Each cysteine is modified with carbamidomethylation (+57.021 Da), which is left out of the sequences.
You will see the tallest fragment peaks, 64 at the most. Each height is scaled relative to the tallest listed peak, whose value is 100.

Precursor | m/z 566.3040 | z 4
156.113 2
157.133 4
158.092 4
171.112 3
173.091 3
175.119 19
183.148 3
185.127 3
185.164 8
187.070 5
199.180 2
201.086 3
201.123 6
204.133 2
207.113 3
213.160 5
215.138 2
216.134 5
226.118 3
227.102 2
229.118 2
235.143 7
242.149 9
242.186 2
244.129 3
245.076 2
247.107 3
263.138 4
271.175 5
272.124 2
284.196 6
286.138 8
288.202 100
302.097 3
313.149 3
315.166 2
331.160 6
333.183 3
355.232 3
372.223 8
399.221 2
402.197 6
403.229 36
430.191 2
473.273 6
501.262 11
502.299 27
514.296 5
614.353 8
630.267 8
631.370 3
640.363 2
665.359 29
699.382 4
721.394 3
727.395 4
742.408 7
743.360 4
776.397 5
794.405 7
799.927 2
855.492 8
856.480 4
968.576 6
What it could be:
1. SKDAVLQLIKDEGAEYVDIR | almost certain, 99%
Calculated monoisotopic mass: 2261.1903 Da
Precursor error: -1.5 ppm
Bonds covered: 15 of 19
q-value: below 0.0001
Order taken from the database: S1-K2, K10-G13
Matched peaks:
175.119  y1
288.202  y2
403.229  y3
502.299  y4
665.359  y5
333.183  y5++
794.405  y6
216.134  b2
331.160  b3
402.197  b4
501.262  b5
614.353  b6
742.408  b7
855.492  b8
968.576  b9
699.382  b13++
158.092  y1-NH3
271.175  y2-NH3
776.397  y6-H2O
313.149  b3-H2O
473.273  a5
171.112  int(AV)
173.091  int(AE-CO)
185.164  int(VL-CO)
187.070  int(DA)
201.086  int(AE)
201.123  int(DI-CO)
213.160  int(VL)
229.118  int(DI)
235.143  int(YV-CO)
242.149  int(LQ)
242.186  int(IK)
244.129  int(KD)
245.076  int(DE)
263.138  int(YV)
284.196  int(AVL)
286.138  int(DAV)
302.097  int(DEG)
315.166  int(KDA)
355.232  int(LQL)
399.221  int(DAVL)
430.191  int(KDEG)

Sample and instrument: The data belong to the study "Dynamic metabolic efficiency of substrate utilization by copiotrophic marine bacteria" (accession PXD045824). Organisms in this study: Alteromonas macleodii and Ruegeria pomeroyi DSS-3. Two copiotrophic marine bacteria, Ruegeria pomeroyi DSS-3 and Alteromonas macleodii MIT1002, were grown in batch culture on glucose, acetate, or both at equal carbon equivalents. Growth, uptake, respiration and gene and protein expression were followed through the growth cycle to understand determinants of bacterial growth and carbon use efficiency. Proteomes of biological triplicates were measured by label-free LC-MS/MS. Conditions of this sample: strain: DSS-3; material: cells; medium: acetate. Peptides were produced with trypsin as the protease. Instrument = Orbitrap Fusion.